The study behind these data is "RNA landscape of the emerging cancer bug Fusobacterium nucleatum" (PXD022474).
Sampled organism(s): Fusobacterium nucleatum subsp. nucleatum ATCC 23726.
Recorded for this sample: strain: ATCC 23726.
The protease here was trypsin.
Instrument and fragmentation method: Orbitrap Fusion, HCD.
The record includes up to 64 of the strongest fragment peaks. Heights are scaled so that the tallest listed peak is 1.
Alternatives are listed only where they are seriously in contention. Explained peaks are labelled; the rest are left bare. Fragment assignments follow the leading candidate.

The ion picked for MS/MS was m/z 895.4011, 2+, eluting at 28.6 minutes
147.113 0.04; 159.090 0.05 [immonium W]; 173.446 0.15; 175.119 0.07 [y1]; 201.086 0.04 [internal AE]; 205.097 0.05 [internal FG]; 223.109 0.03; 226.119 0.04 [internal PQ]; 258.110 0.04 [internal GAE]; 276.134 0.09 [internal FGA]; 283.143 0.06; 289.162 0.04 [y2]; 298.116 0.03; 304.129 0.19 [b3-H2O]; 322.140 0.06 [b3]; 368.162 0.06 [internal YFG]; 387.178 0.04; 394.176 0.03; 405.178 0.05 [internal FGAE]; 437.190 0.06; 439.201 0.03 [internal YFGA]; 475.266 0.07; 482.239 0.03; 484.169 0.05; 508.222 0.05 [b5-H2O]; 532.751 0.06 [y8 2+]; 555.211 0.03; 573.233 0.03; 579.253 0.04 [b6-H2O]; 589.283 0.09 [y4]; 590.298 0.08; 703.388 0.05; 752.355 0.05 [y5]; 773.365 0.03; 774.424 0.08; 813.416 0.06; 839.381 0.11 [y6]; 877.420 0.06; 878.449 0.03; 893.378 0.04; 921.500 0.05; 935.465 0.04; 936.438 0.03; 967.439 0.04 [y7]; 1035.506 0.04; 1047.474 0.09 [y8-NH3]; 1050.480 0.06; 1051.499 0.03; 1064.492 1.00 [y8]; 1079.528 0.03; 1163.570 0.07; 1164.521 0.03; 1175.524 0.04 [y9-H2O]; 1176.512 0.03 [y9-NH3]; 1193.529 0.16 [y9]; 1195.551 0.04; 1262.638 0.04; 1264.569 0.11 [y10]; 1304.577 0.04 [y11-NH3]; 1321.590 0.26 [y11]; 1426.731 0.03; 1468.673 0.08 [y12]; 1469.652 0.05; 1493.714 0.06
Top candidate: ASYFGAEPQSYNWNR (confident, 99%)
Modifications: none | Calculated monoisotopic mass: 1788.7856 Da | Precursor mass error: +1.1 ppm | Explained intensity: 64% | Bonds covered: 11 of 14 | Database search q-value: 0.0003 | Taxon: Fusobacterium nucleatum | Precursor neutral mass: 1788.788 Da